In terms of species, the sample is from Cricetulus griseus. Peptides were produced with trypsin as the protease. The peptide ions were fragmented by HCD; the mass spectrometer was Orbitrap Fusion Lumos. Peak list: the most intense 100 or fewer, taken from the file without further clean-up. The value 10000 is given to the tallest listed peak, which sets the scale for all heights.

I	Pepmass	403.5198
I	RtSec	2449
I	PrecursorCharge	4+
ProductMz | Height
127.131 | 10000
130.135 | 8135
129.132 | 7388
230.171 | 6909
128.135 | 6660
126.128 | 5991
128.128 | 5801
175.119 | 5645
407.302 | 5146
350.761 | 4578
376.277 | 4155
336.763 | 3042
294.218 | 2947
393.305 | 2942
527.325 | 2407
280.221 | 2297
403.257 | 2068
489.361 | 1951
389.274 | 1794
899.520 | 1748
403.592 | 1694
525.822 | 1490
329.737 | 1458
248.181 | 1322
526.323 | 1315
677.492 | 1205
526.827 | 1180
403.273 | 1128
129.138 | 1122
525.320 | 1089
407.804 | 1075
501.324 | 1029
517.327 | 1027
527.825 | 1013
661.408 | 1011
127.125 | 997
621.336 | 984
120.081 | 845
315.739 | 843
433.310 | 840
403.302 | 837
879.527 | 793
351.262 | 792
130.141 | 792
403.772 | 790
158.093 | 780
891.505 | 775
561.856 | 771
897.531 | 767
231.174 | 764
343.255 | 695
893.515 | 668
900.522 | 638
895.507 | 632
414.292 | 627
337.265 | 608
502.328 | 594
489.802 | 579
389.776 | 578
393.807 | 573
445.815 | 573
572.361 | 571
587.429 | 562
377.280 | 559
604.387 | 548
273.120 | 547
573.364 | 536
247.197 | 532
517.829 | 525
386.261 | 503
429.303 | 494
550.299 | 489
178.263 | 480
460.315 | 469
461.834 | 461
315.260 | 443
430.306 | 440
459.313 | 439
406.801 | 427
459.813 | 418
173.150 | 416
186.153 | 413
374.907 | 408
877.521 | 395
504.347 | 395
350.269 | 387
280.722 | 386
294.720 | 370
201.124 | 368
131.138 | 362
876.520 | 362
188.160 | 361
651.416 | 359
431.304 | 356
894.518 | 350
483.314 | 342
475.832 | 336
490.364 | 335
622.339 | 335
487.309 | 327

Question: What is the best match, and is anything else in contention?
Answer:
1) [+229.1629]-K[+229.1629]LLHGDIK[+229.1629] 99%

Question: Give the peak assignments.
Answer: 376.277 y1, 489.361 y2, 604.387 y3, 661.408 y4, 587.429 b1, 294.218 b1++, 350.761 b2++, 407.302 b3++, 475.832 b4++, 504.347 b5++, 561.856 b6++, 374.907 b6+++, 230.171 cleaved tag, 126.128 reporter, 127.125 reporter, 127.131 reporter, 128.128 reporter, 128.135 reporter, 129.132 reporter, 129.138 reporter, 130.135 reporter, 130.141 reporter, 131.138 reporter, 231.174 cleaved tag isotope, 294.720 b1++ isotope, 351.262 b2++ isotope, 377.280 y1 isotope, 407.804 b3++ isotope, 490.364 y2 isotope